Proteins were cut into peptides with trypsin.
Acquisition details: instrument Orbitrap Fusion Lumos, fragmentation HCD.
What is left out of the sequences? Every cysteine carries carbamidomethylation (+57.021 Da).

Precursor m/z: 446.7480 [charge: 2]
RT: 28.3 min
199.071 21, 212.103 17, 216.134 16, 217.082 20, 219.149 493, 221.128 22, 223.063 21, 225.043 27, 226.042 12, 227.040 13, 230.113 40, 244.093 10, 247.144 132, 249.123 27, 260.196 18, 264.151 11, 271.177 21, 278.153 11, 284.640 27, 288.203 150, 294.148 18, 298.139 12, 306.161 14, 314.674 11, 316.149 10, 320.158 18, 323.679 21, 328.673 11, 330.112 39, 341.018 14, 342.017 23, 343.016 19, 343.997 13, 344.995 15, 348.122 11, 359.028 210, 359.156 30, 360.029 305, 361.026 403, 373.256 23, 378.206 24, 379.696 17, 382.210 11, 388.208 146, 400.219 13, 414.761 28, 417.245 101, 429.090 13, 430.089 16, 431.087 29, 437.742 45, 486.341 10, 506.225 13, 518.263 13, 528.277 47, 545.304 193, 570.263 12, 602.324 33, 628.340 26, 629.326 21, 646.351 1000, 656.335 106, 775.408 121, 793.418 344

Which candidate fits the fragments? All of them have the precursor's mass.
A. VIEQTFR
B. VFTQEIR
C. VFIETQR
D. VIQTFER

B, i.e. VFTQEIR. b and y ions matched in the spectrum: 1 for A, 7 for B, 4 for C and 1 for D.

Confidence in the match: secure
Explained peaks: 212.103 (int. TQ-H2O) | 219.149 (a_2) | 221.128 (int. FT-CO) | 230.113 (int. TQ) | 247.144 (b_2) | 249.123 (int. FT) | 264.151 (y_4-H2O^2+) | 271.177 (y_2-NH3) | 288.203 (y_2) | 314.674 (y_5-H2O^2+) | 323.679 (y_5^2+) | 359.156 (int. TQE) | 388.208 (y_6-H2O^2+) | 400.219 (y_3-NH3) | 417.245 (y_3) | 437.742 (parent-H2O^2+) | 506.225 (int. FTQE) | 528.277 (y_4-NH3) | 545.304 (y_4) | 628.340 (y_5-H2O) | 629.326 (y_5-NH3) | 646.351 (y_5) | 775.408 (y_6-H2O) | 793.418 (y_6)